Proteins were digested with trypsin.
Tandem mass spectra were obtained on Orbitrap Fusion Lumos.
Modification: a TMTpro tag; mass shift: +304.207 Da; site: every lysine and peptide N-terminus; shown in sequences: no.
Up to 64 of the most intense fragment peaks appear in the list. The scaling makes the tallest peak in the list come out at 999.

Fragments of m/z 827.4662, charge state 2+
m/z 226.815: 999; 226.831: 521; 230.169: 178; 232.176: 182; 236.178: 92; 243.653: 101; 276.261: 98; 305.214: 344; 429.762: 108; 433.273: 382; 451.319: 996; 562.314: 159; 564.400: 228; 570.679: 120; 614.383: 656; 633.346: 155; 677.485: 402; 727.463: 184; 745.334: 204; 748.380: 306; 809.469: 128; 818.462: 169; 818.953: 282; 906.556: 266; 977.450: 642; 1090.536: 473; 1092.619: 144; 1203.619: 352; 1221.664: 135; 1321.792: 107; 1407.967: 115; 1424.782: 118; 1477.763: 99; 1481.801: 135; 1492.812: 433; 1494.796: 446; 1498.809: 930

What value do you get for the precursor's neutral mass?
Mass (neutral) 1652.918 Da, computed as (m/z − 1.00728) × 2.

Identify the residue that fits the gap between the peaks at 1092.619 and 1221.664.
The gap amounts to 129.045; the matching residue is glutamate (E) at residue mass 129.043.

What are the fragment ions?
305.214 (whole tag); 433.273 (b1); 451.319 (y1); 562.314 (b2); 564.400 (y2); 633.346 (b3); 677.485 (y3); 748.380 (b4); 818.462 (precursor-H2O^2); 818.953 (precursor-NH3^2); 906.556 (y5); 977.450 (b6); 1090.536 (b7); 1092.619 (y7); 1203.619 (b8); 1221.664 (y8)

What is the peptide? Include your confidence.
#1 QEAN[Deamidated]NDILK (prob. 99%)